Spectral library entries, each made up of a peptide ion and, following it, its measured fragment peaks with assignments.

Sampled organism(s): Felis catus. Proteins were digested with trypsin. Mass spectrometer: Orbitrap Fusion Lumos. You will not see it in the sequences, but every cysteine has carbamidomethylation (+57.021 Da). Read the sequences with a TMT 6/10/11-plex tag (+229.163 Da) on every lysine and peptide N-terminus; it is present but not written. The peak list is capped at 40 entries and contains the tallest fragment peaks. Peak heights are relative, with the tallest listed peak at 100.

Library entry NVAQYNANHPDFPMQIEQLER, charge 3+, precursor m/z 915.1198
[110.071]=100.0 = imm H
[1104.560]=98.3 = b8
[1502.725]=97.0 = y12
[1143.579]=94.5 = y9
[642.376]=87.0 = b4
[1290.646]=81.8 = y10
[883.424]=70.8
[990.519]=41.1 = b7
[514.318]=41.0 = b3
[919.482]=39.1 = b6
[443.280]=33.3 = b2
[805.438]=32.3 = b5
[213.086]=30.3 = internal PD
[178.236]=28.6
[598.803]=27.0
[344.213]=26.6 = b1
[175.118]=26.3 = y1
[718.840]=26.1 = b11-NH3²⁺
[727.352]=26.0 = b11²⁺
[621.313]=24.7 = b9²⁺
[230.169]=24.4 = cleaved tag
[545.303]=23.7 = y4
[1405.672]=22.9 = y11
[136.075]=21.6 = imm Y
[495.763]=21.0
[1076.565]=18.2 = a8
[705.435]=17.0
[614.381]=16.7 = a4
[607.317]=16.6
[415.286]=16.1 = a2
[787.424]=16.1 = y6
[1046.526]=14.9 = y8
[376.275]=14.6
[1087.534]=14.3 = b8-NH3
[939.532]=14.2
[800.887]=13.9 = b12²⁺
[357.158]=13.5 = internal PMQ
[360.156]=13.5 = internal PDF
[909.446]=13.4 = prec-NH3³⁺
[811.388]=13.0 = y13-H2O²⁺
Confidence: confident